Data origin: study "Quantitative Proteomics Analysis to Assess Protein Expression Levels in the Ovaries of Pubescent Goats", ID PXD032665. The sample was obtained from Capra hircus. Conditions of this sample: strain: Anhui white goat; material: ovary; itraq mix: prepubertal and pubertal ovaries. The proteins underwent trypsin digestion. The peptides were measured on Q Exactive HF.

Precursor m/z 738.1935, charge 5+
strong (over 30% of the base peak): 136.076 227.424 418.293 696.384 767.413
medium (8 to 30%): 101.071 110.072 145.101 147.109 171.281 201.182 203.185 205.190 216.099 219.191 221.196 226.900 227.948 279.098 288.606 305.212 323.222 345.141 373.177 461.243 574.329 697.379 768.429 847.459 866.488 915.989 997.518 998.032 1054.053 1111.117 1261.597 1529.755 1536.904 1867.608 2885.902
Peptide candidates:
#1 [iTRAQ8plex]-IYDAVSGIDTQIIYHK[iTRAQ8plex]DESENLLSQAR [0.90]
Precursor error: -2.8 ppm
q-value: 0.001
Organism: Capra hircus
Stretches of unproven order: Y2-D3, S6-I12, I13-Y14, D17-L22, S24-R27
Peak annotations: 101.071 [immonium Q] | 110.072 [immonium H] | 136.076 [immonium Y] | 216.099 [int(SQ)] | 279.098 [int(YD)] | 305.212 [intact tag] | 345.141 [int(DTQ)] | 418.293 [b1] | 461.243 [y4] | 574.329 [y5] | 696.384 [b3] | 767.413 [b4] | 847.459 [y12 2+] | 866.488 [b5] | 915.989 [y13 2+] | 997.518 [b15 2+] | 1054.053 [y15 2+] | 1261.597 [y11]